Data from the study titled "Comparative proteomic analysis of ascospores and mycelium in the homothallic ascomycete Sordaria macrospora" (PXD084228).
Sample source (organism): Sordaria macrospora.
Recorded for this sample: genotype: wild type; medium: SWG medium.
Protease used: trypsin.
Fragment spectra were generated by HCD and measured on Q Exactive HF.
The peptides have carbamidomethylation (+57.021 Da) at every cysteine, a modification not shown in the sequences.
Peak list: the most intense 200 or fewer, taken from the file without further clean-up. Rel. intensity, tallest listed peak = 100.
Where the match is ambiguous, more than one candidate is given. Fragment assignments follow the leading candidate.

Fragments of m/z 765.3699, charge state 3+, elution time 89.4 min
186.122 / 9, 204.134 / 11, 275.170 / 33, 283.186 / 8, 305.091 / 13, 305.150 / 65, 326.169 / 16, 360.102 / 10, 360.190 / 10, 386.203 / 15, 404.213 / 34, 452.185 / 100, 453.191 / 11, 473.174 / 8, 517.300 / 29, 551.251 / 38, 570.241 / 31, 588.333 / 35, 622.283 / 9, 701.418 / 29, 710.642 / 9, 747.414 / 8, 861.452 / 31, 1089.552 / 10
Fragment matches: 204.13 = y2 +GK, 275.17 = y3 +A, 404.21 = y4 +E, 517.30 = y5 +I, 588.33 = y6 +A, 701.42 = y7 +L, 861.45 = y8 +C, 1089.55 = y10 +DL, 305.15 = b2 +(fo)-LY, 452.19 = b3 +M(ox), 551.25 = b4 +V, 622.28 = b5 +A, 186.12 = y2-18, 386.20 = y4-18, 326.17 = int(PLD), 360.10 = int(DED), 570.24 = int(PLDED), 453.19 = b3 13C
Likeliest peptide: (fo)-LYM(ox)VAEPLDEDLCLAIEAGK 90%
Mods: formylation on the N-terminus and oxidation on M3 | Explained intensity: 90% | Species: Sordaria macrospora | Precursor neutral mass: 2293.088 Da | Order not shown by the fragments: L1-Y2, E6-E10, D11-L12, G19-K20